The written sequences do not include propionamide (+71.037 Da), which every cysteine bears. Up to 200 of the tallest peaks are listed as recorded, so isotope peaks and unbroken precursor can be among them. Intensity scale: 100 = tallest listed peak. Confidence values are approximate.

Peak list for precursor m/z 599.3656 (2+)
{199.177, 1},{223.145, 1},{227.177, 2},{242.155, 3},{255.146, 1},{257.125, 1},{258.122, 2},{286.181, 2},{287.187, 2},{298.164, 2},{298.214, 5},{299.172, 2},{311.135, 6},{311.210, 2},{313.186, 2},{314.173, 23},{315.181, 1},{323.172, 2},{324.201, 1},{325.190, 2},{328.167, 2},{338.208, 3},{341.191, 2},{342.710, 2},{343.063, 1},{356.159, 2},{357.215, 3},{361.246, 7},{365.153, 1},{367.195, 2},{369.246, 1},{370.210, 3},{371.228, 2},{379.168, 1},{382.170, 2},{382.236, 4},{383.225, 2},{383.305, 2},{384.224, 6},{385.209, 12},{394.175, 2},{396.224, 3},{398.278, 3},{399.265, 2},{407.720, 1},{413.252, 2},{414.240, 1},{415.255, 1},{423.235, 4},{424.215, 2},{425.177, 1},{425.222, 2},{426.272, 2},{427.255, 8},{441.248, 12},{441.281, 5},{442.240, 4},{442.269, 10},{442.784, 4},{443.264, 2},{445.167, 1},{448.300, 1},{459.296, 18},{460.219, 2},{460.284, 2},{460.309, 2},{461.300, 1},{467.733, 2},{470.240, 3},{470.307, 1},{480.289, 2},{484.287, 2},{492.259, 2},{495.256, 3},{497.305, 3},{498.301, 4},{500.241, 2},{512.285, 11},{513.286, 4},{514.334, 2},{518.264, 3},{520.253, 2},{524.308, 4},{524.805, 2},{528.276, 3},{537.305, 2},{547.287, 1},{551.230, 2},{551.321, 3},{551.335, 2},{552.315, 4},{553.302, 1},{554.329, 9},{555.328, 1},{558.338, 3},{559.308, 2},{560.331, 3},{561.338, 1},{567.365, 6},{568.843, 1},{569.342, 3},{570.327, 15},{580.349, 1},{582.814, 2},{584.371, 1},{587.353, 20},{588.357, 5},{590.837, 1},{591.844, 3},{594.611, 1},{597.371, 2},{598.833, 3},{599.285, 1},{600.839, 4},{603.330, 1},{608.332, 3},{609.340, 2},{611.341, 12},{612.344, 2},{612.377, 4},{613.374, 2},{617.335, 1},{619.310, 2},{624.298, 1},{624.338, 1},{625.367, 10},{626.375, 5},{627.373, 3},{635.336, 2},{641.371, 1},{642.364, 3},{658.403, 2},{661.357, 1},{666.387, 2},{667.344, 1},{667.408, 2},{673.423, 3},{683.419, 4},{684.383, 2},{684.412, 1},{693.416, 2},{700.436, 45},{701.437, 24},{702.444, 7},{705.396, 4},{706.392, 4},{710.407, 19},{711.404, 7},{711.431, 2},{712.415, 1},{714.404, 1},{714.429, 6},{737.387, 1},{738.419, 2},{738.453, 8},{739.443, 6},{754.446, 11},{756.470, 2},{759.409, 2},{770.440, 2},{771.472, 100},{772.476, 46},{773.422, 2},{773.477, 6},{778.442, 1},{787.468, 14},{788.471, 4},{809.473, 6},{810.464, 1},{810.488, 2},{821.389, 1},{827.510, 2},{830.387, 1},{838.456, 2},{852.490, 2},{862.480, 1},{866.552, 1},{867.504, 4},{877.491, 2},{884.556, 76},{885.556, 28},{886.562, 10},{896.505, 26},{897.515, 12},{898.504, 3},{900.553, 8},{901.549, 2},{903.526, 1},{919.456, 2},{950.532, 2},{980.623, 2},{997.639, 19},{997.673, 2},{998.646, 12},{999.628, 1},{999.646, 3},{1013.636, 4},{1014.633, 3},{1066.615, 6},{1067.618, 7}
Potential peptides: {"AEILALQQALK": "99%"}
Formula: C54H96N14O16 | Calculated mass: 1196.7129 Da | Error: +3.1 ppm | Explained intensity: 53% | Taxon: Homo sapiens | Order not shown by the fragments: A1-E2, A9-K11
Annotation: y4 (459.30); y5 (587.35); y6 (700.44); y7 (771.47); y8 (884.56); y8 2+ (442.78); y9 (997.64); b3 (314.17); b4 (427.26); b5 (498.30); b7 (739.44); b8 (867.50); y4-H2O (441.28); y4-NH3 (442.27); y5-NH3 (570.33); y6-NH3 (683.42); y7-NH3 (754.45); y9-NH3 (980.62); b5-H2O (480.29); a3 (286.18); a4 (399.27); internal IL (227.18); internal QQ (257.13); internal ILA (298.21); internal ALQ (313.19); internal LQQ (370.21); internal LALQ (426.27); internal ALQQ (441.25); y5 iso1 (588.36); y6 iso1 (701.44); y6 iso2 (702.44); y7 iso1 (772.48); y7 iso2 (773.48); y8 iso1 (885.56); y8 iso2 (886.56); y9 iso1 (998.65); y9 iso2 (999.65)

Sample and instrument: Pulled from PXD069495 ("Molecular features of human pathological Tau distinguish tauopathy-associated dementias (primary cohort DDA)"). The origin of the sample is Homo sapiens. Conditions of this sample: material: cerebral cortex; clinical group: chronic traumatic encephalopathy; extract: sarkosyl-insoluble fraction. The peptides come from proteins digested with trypsin. Tandem mass spectra were obtained on timsTOF Pro.